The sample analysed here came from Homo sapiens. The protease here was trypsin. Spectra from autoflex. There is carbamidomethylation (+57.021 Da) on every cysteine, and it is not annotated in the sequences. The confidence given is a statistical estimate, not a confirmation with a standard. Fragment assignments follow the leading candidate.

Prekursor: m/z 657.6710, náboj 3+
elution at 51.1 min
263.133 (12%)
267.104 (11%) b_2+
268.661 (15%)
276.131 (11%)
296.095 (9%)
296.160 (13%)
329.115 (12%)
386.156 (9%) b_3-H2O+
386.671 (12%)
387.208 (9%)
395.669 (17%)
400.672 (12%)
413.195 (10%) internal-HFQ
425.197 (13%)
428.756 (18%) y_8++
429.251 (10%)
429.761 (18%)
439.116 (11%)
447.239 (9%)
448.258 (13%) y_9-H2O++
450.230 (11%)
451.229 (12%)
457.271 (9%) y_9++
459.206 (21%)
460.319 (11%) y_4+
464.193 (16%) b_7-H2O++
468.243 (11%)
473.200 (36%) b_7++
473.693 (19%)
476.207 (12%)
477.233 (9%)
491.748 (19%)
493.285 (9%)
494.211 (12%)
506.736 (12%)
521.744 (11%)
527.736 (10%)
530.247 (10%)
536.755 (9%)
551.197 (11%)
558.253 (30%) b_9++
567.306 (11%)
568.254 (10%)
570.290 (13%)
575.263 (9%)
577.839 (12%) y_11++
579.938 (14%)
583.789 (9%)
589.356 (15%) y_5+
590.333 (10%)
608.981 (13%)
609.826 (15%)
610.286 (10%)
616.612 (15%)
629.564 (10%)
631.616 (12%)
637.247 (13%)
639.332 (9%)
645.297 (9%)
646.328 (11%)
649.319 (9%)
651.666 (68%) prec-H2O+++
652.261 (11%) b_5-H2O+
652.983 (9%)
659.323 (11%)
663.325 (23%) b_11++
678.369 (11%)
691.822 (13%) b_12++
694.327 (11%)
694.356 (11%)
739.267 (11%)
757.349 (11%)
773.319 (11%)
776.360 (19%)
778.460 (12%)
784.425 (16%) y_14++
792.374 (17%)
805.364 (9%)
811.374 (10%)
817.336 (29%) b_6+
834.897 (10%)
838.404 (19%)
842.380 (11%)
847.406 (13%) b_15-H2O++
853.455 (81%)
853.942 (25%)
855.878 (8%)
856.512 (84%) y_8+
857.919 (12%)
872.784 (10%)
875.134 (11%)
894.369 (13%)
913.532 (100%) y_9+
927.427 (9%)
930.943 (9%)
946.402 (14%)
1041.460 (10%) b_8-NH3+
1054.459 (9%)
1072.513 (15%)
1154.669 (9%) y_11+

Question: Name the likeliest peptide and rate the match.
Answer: EHHEHFQIGPLGEISLK
Chance of being right: 0.99
Lower-ranked matches: none found

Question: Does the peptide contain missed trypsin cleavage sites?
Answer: There are none.

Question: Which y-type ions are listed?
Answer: y4, y5, y8, y9, y11 and y14.

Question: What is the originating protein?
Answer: Protocadherin Fat 1 (FAT1, Q14517), residues 2122 to 2138.